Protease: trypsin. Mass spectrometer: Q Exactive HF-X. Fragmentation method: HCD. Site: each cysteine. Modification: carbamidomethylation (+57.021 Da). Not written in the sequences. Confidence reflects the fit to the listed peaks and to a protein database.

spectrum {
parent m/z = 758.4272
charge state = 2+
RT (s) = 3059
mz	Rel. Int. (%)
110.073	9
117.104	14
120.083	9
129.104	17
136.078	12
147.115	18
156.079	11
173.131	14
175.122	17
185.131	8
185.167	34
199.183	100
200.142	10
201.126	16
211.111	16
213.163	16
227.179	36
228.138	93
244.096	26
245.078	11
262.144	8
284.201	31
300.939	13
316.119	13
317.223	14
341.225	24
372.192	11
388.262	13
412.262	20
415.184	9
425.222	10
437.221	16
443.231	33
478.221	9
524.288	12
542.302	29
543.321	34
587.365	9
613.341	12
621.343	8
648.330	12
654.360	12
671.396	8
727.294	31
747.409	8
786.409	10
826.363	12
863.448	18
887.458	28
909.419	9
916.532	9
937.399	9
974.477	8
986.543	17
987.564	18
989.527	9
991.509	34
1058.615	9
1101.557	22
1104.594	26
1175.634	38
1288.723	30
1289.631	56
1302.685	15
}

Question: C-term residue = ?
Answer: Arginine, i.e. R.

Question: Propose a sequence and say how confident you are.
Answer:
1. VQIAIQNQAIFDR (99%)

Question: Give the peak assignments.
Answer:
120.083 immonium F
175.122 y1
200.142 a2
211.111 b2-NH3
228.138 b2
341.225 b3
412.262 b4
437.221 y3
621.343 y5
863.448 y7
974.477 y8-NH3
991.509 y8
1104.594 y9
1175.634 y10
1288.723 y11

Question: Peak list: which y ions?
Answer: y1, y3, y5, y7, y8, y9, y10 and y11.

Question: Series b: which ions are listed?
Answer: b2, b3 and b4.